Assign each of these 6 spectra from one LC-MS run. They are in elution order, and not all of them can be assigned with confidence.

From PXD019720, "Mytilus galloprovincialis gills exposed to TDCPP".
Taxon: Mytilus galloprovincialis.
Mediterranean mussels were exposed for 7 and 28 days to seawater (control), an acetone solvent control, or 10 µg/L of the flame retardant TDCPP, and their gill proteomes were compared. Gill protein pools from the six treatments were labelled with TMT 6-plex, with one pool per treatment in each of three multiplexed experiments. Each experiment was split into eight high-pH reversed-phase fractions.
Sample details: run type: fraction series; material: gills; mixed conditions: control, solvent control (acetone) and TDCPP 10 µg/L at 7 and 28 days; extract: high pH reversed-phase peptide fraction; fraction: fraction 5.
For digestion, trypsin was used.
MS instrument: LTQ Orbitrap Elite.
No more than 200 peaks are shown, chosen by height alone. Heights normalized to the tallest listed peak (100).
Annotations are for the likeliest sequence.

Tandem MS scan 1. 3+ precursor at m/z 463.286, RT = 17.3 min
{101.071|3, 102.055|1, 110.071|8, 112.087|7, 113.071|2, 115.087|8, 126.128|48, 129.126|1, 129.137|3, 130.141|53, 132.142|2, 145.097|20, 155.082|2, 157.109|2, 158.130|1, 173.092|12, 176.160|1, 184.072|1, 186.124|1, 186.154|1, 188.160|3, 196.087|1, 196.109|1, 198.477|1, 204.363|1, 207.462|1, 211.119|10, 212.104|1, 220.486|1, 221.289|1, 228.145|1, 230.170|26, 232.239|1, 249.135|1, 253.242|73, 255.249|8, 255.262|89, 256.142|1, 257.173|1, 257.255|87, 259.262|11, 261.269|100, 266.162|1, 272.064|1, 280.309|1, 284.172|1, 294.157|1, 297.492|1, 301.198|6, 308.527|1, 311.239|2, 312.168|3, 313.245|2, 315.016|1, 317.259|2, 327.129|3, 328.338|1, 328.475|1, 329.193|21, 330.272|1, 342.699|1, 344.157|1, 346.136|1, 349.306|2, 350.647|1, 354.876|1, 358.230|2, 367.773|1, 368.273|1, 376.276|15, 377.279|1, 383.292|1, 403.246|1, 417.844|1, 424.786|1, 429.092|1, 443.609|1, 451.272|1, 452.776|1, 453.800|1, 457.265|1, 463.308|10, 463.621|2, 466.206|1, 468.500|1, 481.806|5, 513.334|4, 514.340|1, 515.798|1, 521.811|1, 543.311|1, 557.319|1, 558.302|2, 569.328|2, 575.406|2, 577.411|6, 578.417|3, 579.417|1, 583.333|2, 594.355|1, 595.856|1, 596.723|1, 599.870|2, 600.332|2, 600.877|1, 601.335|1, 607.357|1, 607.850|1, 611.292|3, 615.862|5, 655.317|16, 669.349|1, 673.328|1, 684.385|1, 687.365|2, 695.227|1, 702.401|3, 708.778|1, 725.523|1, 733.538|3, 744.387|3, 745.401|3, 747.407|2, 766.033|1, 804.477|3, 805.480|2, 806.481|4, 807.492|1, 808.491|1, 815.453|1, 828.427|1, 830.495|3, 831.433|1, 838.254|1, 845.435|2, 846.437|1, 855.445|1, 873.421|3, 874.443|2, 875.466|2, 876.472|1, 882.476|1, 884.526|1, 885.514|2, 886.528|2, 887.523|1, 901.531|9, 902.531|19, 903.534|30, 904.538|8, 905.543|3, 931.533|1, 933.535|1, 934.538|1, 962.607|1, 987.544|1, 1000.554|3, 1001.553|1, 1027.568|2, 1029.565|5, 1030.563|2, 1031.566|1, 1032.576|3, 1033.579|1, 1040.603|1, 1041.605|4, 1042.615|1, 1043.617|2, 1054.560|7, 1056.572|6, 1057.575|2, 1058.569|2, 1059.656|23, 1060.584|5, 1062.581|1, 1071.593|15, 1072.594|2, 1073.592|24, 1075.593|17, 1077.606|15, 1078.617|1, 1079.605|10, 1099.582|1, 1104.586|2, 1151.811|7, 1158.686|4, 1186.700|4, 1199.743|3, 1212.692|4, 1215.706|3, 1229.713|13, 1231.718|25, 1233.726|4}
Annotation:
  376.276 y1 +K[TMT6plex]
  733.538 y2 +K[TMT6plex]
  424.786 y3^2 +D
  962.607 y5 +GG
  481.806 y5^2
  1059.656 y6 +P
  173.092 b2 +TA
  329.193 b3 +R
  655.317 b7
  599.870 y7-NH3^2
  155.082 b2-H2O
  312.168 b3-NH3
  145.097 a2
  301.198 a3
  112.087 immonium R-NH3
  230.170 whole tag
  126.128 reporter
  129.126 reporter
  129.137 reporter
  130.141 reporter
  377.279 y1+i
Top hit: TARPGGDK[TMT6plex]K[TMT6plex] (0.55)

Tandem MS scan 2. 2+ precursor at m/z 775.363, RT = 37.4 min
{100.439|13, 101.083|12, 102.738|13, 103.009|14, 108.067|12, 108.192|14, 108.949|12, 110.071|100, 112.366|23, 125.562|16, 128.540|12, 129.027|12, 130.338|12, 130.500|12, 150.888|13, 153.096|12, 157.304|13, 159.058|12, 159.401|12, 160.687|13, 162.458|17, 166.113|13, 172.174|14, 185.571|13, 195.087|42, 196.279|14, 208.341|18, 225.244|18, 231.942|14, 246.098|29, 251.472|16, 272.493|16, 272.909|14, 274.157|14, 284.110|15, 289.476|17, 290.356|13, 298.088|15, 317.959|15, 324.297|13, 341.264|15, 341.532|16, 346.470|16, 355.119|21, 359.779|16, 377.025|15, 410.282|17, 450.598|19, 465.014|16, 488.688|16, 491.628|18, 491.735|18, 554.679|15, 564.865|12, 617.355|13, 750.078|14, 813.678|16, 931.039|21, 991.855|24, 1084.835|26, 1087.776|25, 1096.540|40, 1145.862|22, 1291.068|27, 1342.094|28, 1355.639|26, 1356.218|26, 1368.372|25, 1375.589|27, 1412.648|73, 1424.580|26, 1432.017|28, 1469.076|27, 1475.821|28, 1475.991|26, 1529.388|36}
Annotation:
  1096.540 y11
  1355.639 y13 +C[Carbamidomethyl]V
  1412.648 y14 +G
  195.087 b2 +HG
  355.119 b3 +C[Carbamidomethyl]
  1375.589 b14
  110.071 immonium H
Top hit: HGC[Carbamidomethyl]VSGTAQLGYSGR (0.65)

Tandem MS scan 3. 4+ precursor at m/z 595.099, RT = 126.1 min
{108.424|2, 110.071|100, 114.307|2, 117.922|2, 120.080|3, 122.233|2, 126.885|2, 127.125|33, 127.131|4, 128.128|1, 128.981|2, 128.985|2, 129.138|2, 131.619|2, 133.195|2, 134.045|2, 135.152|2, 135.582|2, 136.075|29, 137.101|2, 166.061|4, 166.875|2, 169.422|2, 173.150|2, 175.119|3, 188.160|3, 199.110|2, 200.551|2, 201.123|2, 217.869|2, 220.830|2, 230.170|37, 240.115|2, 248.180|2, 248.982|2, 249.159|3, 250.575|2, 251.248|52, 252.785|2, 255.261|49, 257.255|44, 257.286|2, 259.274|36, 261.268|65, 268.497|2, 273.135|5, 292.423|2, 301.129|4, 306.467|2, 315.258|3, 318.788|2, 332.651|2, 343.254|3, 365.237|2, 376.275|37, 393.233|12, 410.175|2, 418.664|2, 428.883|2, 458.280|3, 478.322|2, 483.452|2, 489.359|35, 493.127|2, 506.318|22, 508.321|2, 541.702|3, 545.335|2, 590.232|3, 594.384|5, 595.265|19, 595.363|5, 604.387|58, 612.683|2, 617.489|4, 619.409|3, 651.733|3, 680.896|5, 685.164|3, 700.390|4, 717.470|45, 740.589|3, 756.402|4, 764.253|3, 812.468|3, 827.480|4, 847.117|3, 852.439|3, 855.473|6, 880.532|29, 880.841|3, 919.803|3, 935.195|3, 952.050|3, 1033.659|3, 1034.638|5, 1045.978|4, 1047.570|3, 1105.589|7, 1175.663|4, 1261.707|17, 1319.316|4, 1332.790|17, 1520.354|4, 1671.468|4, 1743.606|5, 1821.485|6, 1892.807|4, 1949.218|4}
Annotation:
  376.275 y1 +K[TMT6plex]
  489.359 y2 +I
  604.387 y3 +D
  717.470 y4 +I
  880.532 y5 +Y
  393.233 b1 +[TMT6plex]-Y
  506.318 b2 +I
  545.335 b5^2 +PK[TMT6plex]E
  1261.707 b7 +N[Deamidated]G
  680.896 b8^2 +V
  365.237 a1
  478.322 a2
  273.135 int. HY-CO
  301.129 int. HY
  855.473 int. PK[TMT6plex]EN[Deamidated]GV
  110.071 immonium H
  136.075 immonium Y
  230.170 whole tag
  127.125 reporter
  127.131 reporter
  128.128 reporter
  129.138 reporter
Top hit: [TMT6plex]-YIPK[TMT6plex]EN[Deamidated]GVHYIDIK[TMT6plex] (0.90)

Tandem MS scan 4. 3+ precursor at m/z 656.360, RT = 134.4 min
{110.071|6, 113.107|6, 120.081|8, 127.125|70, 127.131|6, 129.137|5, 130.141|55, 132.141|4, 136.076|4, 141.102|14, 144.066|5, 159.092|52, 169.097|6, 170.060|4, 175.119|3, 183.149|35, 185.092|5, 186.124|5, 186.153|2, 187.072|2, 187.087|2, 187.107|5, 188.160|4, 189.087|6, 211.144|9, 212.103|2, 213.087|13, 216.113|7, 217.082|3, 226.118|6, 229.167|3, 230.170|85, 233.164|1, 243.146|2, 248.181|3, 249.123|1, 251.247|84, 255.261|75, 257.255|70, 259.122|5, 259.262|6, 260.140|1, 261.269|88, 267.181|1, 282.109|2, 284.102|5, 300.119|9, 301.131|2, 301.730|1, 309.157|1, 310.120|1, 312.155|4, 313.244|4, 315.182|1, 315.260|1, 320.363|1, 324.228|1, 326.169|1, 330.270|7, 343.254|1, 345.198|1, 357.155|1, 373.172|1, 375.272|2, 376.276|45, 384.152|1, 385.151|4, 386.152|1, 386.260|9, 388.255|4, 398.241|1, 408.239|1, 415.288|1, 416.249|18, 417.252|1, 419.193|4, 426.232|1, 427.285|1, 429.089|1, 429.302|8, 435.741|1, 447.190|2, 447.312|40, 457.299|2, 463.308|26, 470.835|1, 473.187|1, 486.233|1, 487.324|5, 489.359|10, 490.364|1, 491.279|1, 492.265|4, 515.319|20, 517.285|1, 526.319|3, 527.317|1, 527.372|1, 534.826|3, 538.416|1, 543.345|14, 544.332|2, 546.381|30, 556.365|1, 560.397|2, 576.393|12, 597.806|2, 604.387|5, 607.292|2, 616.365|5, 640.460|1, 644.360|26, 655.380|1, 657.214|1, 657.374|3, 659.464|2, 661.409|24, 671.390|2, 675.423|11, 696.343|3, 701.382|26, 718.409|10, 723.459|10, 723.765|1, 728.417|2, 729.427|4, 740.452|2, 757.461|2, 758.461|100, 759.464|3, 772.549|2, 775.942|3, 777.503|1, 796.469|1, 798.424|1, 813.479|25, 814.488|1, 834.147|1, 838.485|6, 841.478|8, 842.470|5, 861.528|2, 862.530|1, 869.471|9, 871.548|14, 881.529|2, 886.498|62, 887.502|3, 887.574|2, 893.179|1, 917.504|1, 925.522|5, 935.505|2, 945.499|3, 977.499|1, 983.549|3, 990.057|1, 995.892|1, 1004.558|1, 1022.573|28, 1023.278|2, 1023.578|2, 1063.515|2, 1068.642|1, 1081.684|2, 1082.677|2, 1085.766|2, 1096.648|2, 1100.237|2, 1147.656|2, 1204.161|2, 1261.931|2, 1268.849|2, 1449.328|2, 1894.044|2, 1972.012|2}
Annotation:
  376.276 y1 +K[TMT6plex]
  463.308 y2 +S
  576.393 y3 +L
  723.459 y4 +F
  838.485 y5 +D
  925.522 y6 +S
  1022.573 y7 +P
  217.082 b2 +DT
  945.499 b6
  696.343 b10^2
  1004.558 y7-H2O
  385.151 b3-H2O
  189.087 a2
  917.504 a6
  120.081 immonium F
  159.092 immonium W
  230.170 whole tag
  127.125 reporter
  127.131 reporter
  129.137 reporter
  130.141 reporter
  386.152 b3-H2O+i
  1023.578 y7+i
Top hit: DTWNAK[TMT6plex]PSDFLSK[TMT6plex] (0.95)

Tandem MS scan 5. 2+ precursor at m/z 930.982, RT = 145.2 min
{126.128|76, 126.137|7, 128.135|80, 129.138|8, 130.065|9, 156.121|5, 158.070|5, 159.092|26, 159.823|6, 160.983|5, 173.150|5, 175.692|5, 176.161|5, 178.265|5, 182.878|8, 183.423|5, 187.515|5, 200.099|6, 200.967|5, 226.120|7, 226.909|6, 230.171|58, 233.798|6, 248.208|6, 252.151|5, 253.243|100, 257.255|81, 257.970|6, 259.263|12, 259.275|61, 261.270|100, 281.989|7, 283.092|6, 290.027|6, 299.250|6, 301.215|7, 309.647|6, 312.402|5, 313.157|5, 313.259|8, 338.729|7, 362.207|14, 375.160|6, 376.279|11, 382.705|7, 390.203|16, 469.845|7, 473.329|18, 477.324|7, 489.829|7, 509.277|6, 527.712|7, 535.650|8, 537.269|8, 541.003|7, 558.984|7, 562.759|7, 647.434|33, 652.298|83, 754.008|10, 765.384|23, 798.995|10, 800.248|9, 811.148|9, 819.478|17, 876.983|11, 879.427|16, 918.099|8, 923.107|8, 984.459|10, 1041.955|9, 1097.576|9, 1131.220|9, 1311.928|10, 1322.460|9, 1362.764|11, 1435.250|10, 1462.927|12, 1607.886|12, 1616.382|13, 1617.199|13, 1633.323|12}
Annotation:
  376.279 y1 +K[TMT6plex]
  477.324 y2 +T
  647.434 y4 +GI
  819.478 y6 +GN[Deamidated]
  390.203 b1 +[TMT6plex]-C[Carbamidomethyl]
  537.269 b2 +F
  652.298 b3 +D
  765.384 b4 +I
  879.427 b5 +N
  362.207 a1
  509.277 a2
  230.171 whole tag
  126.128 reporter
  126.137 reporter
  128.135 reporter
  129.138 reporter
Top hit: [TMT6plex]-C[Carbamidomethyl]FDINYGN[Deamidated]GITK[TMT6plex] (0.90)

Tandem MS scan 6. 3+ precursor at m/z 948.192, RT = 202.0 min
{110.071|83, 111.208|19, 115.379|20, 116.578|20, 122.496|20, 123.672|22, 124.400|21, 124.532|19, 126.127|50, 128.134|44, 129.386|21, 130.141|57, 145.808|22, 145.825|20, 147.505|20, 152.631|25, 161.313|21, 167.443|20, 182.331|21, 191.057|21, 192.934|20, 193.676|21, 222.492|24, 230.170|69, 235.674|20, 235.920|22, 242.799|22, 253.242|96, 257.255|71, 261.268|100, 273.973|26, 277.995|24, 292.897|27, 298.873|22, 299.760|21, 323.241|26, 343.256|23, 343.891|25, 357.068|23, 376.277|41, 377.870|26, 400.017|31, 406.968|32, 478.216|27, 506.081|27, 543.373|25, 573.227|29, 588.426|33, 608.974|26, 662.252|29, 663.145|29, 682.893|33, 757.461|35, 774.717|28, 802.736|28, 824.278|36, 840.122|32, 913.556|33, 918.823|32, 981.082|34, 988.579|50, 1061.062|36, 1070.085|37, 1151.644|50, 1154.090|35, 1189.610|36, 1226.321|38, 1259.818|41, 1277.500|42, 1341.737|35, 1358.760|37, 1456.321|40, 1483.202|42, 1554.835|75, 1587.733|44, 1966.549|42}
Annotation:
  376.277 y1 +K[TMT6plex]
  588.426 y3 +VL
  988.579 y7
  1151.644 y8 +Y
  343.256 b1 +[TMT6plex]-L
  543.373 b3 +LS
  757.461 b5 +VN[Deamidated]
  913.556 b7 +GV
  1554.835 b13
  110.071 immonium H
  230.170 whole tag
  126.127 reporter
  128.134 reporter
  130.141 reporter
Top hit: [TMT6plex]-LLSVN[Deamidated]GVNLIDADHYDAVDVLK[TMT6plex] (0.75)